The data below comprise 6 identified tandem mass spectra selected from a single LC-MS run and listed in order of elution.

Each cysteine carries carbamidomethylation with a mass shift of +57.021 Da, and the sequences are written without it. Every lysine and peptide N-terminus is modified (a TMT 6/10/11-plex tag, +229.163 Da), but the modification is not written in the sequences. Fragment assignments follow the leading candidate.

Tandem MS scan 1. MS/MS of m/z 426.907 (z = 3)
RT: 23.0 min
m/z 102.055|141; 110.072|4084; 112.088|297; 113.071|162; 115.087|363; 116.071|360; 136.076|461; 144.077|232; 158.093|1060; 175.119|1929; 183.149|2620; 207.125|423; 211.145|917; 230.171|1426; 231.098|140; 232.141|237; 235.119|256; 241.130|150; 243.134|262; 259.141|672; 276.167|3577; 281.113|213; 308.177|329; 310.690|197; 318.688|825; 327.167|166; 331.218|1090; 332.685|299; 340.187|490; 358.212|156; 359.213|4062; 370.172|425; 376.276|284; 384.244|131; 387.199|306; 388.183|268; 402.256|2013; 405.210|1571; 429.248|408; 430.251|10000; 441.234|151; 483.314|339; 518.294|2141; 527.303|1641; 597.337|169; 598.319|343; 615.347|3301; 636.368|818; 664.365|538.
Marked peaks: y1 175.119 | y2 276.167 | y3 405.210 | y4 518.294 | y5 615.347 | y5²⁺ 308.177 | b1 359.213 | b2 430.251 | b3 527.303 | b4 664.365 | b4²⁺ 332.685 | y1-NH3 158.093 | y2-NH3 259.141 | y3-H2O 387.199 | y3-NH3 388.183 | y5-H2O 597.337 | y5-NH3 598.319 | a1 331.218 | a2 402.256 | a4 636.368 | int(PI-CO) 183.149 | int(PH-CO) 207.125 | int(PI) 211.145 | int(ET) 231.098 | int(PH) 235.119 | int(IE) 243.134 | int(PIE) 340.187 | int(PIET) 441.234 | E immonium 102.055 | H immonium 110.072 | R-NH3 immonium 112.088 | intact tag 230.171
Top candidate: EAPHPIETR
Certainty: almost certain
Modifications: only the fixed ones
Monoisotopic mass: 1277.6931 Da
Cleavages seen: 8 of 8

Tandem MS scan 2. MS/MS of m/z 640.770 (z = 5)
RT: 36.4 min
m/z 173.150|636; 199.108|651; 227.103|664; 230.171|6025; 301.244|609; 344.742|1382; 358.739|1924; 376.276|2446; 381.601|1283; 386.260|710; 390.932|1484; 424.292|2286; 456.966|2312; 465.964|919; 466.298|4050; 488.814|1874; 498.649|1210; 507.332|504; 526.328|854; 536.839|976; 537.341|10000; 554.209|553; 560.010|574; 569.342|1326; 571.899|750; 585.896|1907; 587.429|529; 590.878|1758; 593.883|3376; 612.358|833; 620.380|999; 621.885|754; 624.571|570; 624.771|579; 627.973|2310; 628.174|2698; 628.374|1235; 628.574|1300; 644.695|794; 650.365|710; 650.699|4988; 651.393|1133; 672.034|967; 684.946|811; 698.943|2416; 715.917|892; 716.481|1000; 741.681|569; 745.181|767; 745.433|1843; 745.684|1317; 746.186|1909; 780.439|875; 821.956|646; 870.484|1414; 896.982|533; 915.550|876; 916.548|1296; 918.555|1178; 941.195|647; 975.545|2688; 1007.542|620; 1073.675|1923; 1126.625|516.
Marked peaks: y1 376.276 | y3²⁺ 424.292 | y4²⁺ 488.814 | y5 1073.675 | y5²⁺ 537.341 | y6²⁺ 593.883 | y7²⁺ 651.393 | y8²⁺ 715.917 | y9²⁺ 780.439 | b1 587.429 | b2²⁺ 358.739 | b4²⁺ 585.896 | b4³⁺ 390.932 | b6²⁺ 698.943 | b6³⁺ 466.298 | b7³⁺ 498.649 | b11²⁺ 1007.542 | b11³⁺ 672.034 | precursor-CH4SO⁵⁺ 627.973 | int(EP-CO) 199.108 | int(EP) 227.103 | intact tag 230.171 | precursor-CH4SO⁵⁺ 13C 628.174 | precursor-CH4SO⁵⁺ 13C2 628.374 | precursor-CH4SO⁵⁺ 13C3 628.574
Top candidate: KEPKPEPM(+15.99)EEDLPENKK
Certainty: highly likely
Modifications: oxidation on M8
Monoisotopic mass: 3198.8184 Da
Cleavages seen: 13 of 16

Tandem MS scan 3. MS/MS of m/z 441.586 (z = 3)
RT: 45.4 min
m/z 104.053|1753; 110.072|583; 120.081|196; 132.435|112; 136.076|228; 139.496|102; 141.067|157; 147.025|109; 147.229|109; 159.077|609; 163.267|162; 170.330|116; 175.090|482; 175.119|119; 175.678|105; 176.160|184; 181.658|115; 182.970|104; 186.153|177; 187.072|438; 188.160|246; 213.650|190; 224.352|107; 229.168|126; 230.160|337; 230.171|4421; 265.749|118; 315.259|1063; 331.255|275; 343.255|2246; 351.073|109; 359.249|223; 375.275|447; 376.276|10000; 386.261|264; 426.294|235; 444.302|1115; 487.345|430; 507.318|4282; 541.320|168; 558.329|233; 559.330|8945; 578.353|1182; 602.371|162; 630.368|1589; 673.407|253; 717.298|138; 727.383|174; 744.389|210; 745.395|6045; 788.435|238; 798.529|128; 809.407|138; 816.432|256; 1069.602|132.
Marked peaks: y1 376.276 | y2 507.318 | y3 578.353 | b1 343.255 | b2 444.302 | b3 559.330 | b4 630.368 | b5 745.395 | b6 816.432 | y1-NH3 359.249 | b2-H2O 426.294 | b3-H2O 541.320 | b5-H2O 727.383 | a1 315.259 | a4 602.371 | a6 788.435 | int(DA-CO) 159.077 | int(DA) 187.072 | M immonium 104.053 | intact tag 230.171
Top candidate: LTDADAMK
Certainty: almost certain
Modifications: only the fixed ones
Monoisotopic mass: 1321.7317 Da
Cleavages seen: 7 of 7

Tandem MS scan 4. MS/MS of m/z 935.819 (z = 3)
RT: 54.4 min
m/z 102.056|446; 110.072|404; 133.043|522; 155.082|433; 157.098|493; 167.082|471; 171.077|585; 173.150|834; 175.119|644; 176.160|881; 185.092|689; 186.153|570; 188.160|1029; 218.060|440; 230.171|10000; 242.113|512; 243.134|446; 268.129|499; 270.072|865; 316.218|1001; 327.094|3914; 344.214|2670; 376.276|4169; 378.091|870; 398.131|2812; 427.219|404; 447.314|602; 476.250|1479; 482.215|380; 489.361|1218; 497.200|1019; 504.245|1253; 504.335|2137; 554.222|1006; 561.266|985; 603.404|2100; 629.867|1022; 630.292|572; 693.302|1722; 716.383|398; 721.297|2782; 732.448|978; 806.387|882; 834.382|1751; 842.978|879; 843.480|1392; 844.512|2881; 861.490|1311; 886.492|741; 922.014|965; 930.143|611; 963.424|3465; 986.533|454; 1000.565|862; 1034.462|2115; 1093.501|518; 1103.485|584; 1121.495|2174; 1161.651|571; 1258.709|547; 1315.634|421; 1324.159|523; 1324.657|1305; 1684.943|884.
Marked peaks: y1 376.276 | y2 489.361 | y3 603.404 | y4 732.448 | y5 861.490 | y8²⁺ 629.867 | y12 1684.943 | y12²⁺ 842.978 | y13²⁺ 886.492 | y14²⁺ 922.014 | y15²⁺ 986.533 | b1 344.214 | b2 504.245 | b3 561.266 | b4 721.297 | b5 834.382 | b6 963.424 | b7 1034.462 | b8 1121.495 | y5-H2O 843.480 | y6-NH3 1000.565 | b8-H2O 1103.485 | b17-NH3²⁺ 1093.501 | a1 316.218 | a2 476.250 | a4 693.302 | a5 806.387 | precursor-NH3³⁺ 930.143 | int(SP-CO) 157.098 | int(SP-H2O) 167.082 | int(SP) 185.092 | int(CG) 218.060 | int(LE) 243.134 | int(CGC) 378.091 | int(PSLE) 427.219 | E immonium 102.056 | C(cam) immonium 133.043 | intact tag 230.171
Top candidate: NCGCLEASPSLEQLREENLK
Certainty: almost certain
Modifications: only the fixed ones
Monoisotopic mass: 2804.4203 Da
Cleavages seen: 14 of 19

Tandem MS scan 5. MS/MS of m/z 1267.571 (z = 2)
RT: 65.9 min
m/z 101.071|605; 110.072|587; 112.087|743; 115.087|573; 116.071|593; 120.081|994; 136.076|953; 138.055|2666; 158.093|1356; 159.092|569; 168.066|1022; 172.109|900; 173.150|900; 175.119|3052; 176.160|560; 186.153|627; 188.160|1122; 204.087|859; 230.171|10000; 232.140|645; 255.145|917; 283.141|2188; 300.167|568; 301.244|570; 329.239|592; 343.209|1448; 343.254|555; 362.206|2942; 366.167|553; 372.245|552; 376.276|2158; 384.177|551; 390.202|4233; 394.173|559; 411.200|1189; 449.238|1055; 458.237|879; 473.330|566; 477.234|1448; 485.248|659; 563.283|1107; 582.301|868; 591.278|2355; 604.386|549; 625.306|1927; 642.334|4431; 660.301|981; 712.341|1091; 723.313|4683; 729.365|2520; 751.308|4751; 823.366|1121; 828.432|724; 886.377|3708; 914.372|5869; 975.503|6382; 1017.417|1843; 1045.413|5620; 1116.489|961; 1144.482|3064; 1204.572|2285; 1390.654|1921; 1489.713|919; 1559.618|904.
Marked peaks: y1 175.119 | y2 232.140 | y6 642.334 | y7 729.365 | y8 828.432 | y9 975.503 | y12 1204.572 | y13 1390.654 | y14 1489.713 | b1 390.202 | b2 477.234 | b3 591.278 | b4 751.308 | b5 914.372 | b6 1045.413 | b7 1144.482 | b11 1559.618 | y1-NH3 158.093 | y6-NH3 625.306 | y7-NH3 712.341 | a1 362.206 | a2 449.238 | a3 563.283 | a4 723.313 | a5 886.377 | a6 1017.417 | a7 1116.489 | int(PGQ) 283.141 | int(PGQQ) 411.200 | Q immonium 101.071 | R-NH3 immonium 112.087 | F immonium 120.081 | Y immonium 136.076 | W immonium 159.092 | intact tag 230.171
Top candidate: CSNCYMVWGGDFVSPGQQGR
Certainty: almost certain
Modifications: only the fixed ones
Monoisotopic mass: 2533.1140 Da
Cleavages seen: 14 of 19

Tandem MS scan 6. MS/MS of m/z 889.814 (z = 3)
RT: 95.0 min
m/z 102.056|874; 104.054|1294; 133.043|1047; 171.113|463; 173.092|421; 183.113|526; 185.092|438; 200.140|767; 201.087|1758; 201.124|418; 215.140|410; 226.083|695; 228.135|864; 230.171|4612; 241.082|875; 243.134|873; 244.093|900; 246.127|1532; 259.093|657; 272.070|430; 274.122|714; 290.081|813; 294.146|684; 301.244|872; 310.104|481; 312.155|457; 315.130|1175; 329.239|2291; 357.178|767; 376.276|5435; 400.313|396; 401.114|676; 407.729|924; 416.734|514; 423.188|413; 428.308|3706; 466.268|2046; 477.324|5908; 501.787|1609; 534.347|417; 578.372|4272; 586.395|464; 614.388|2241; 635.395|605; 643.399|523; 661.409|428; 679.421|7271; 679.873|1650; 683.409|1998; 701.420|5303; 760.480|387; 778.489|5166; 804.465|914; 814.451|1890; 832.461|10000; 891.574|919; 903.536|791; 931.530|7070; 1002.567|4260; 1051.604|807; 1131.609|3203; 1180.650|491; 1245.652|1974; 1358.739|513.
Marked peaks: y1 376.276 | y2 477.324 | y3 578.372 | y4 679.421 | y5 778.489 | y6 891.574 | y7 1051.604 | y8 1180.650 | b1 329.239 | b2 428.308 | b3 614.388 | b4 701.420 | b5 832.461 | b6 931.530 | b7 1002.567 | b8 1131.609 | b9 1245.652 | b10 1358.739 | y4-H2O 661.409 | y5-H2O 760.480 | b4-H2O 683.409 | b5-H2O 814.451 | a1 301.244 | a2 400.313 | a3 586.395 | a5 804.465 | a6 903.536 | int(VA) 171.113 | int(AE-CO) 173.092 | int(VT-H2O) 183.113 | int(NL-CO) 200.140 | int(AE) 201.087 | int(VT) 201.124 | int(LE-CO) 215.140 | int(EN-H2O) 226.083 | int(NL) 228.135 | int(EE-H2O) 241.082 | int(LE) 243.134 | int(EN) 244.093 | int(CI-CO) 246.127 | int(EE) 259.093 | int(EC-H2O) 272.070 | int(CI) 274.122 | int(EC) 290.081 | int(AEN) 315.130 | int(ENL) 357.178 | E immonium 102.056 | M immonium 104.054 | C(cam) immonium 133.043 | intact tag 230.171
Top candidate: VVWSMVAENLEECIVTTTK
Certainty: almost certain
Modifications: only the fixed ones
Monoisotopic mass: 2666.4065 Da
Cleavages seen: 18 of 18

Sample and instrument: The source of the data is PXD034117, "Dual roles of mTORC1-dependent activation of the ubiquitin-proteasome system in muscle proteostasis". The sample under study is from Mus musculus. Proteomics of mouse muscle with chronic mTORC1 stimulation through muscle-specific Tsc1 deletion, with or without PKB/Akt stimulation, compared with controls. The study tests how mTORC1 drives ubiquitin-proteasome system stimulation and muscle atrophy. Sample details: material: skeletal muscle. Enzyme used for proteolysis: trypsin. Acquired on Q Exactive HF.